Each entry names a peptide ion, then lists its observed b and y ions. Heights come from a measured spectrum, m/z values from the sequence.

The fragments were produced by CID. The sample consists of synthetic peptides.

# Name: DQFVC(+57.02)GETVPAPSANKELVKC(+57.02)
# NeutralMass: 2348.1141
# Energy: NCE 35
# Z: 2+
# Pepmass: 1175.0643
#Mass	Abund	ion
391.161	3	b3
406.212	1	y3
490.230	2	b4
519.296	2	y4
573.303	3	y10²⁺
608.821	1	y11²⁺
648.339	2	y5
650.260	2	b5
657.348	1	y12²⁺
706.882	1	y13²⁺
707.282	1	b6
757.406	1	y14²⁺
776.433	3	y6
836.324	3	b7
850.438	2	y16²⁺
851.399	1	b16²⁺
890.476	4	y7
915.920	1	b17²⁺
930.453	5	y17²⁺
937.372	4	b8
961.514	3	y8
972.462	2	b18²⁺
979.987	4	y18²⁺
1021.996	3	b19²⁺
1036.440	9	b9
1048.546	2	y9
1053.522	6	y19²⁺
1086.044	2	b20²⁺
1117.551	23	y20²⁺
1133.493	1	b10
1145.598	25	y10
1204.530	2	b11
1216.635	3	y11
1301.583	1	b12
1313.688	100	y12
1388.615	1	b13
1412.757	10	y13
1459.652	1	b14
1513.804	9	y14
1573.695	1	b15
1642.847	2	y15
1699.868	5	y16
1701.790	1	b16
1830.833	2	b17
1859.899	4	y17
1943.917	4	b18
1958.967	1	y18

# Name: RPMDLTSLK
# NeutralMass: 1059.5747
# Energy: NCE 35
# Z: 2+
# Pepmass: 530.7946
#Mass	Abund	ion
250.618	1	b4²⁺
254.161	3	b2
260.197	9	y2
307.160	1	b5²⁺
347.229	11	y3
357.684	1	b6²⁺
385.202	3	b3
401.200	1	b7²⁺
404.218	1	y7²⁺
448.277	11	y4
452.744	4	y8²⁺
457.742	4	b8²⁺
500.229	100	b4
561.361	66	y5
613.313	10	b5
676.388	4	y6
714.360	19	b6
801.392	51	b7
807.428	3	y7
904.481	23	y8
914.476	90	b8

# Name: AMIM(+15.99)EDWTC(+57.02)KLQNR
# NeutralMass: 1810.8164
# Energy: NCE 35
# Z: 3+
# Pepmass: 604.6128
#Mass	Abund	ion
175.119	2	y1
203.085	5	b2
209.114	1	y3²⁺
265.656	1	y4²⁺
289.162	1	y2
316.169	2	b3
329.703	1	y5²⁺
409.719	2	y6²⁺
417.220	3	y3
460.243	4	y7²⁺
463.204	3	b4
530.305	2	y4
553.282	7	y8²⁺
592.247	2	b5
610.796	2	y9²⁺
641.767	1	b10²⁺
658.399	1	y5
675.317	24	y10²⁺
698.309	1	b11²⁺
707.274	2	b6
748.835	68	y11²⁺
762.338	1	b12²⁺
805.377	100	y12²⁺
818.430	1	y6
819.360	1	b13²⁺
870.897	2	y13²⁺
893.353	1	b7
919.478	1	y7
994.401	1	b8
1105.557	1	y8
1154.432	1	b9
1220.584	1	y9
1282.526	1	b10
1349.627	1	y10